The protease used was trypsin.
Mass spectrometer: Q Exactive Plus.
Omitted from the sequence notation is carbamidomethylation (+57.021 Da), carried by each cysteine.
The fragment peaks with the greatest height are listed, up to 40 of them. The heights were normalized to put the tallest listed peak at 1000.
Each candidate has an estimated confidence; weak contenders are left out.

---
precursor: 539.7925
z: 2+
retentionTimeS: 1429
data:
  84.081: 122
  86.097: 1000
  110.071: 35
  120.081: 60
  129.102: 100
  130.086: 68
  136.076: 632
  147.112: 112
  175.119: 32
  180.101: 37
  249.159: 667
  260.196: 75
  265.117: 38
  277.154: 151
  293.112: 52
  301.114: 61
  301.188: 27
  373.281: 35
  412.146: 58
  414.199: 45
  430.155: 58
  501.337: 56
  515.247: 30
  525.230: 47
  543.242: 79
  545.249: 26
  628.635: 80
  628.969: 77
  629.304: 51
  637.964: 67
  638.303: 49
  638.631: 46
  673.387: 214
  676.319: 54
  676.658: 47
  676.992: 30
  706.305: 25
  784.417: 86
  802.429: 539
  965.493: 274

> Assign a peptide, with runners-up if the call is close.
IYEGDQIIK (prob. 99%)

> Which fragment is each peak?
84.081 imm(K-NH3), 86.097 imm(L/I), 129.102 y1-H2O, 130.086 y1-NH3, 136.076 imm(Y), 147.112 y1, 249.159 a2, 260.196 y2, 265.117 int YE-CO, 277.154 b2, 293.112 int YE, 301.114 int GDQ, 373.281 y3, 414.199 int GDQI, 430.155 int EGDQ, 501.337 y4, 673.387 y6, 706.305 b6, 784.417 y7-H2O, 802.429 y7, 965.493 y8

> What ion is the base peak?
The ion imm(L/I) accounts for m/z 86.097: the immonium ion of leucine or isoleucine.

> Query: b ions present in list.
b2 and b6.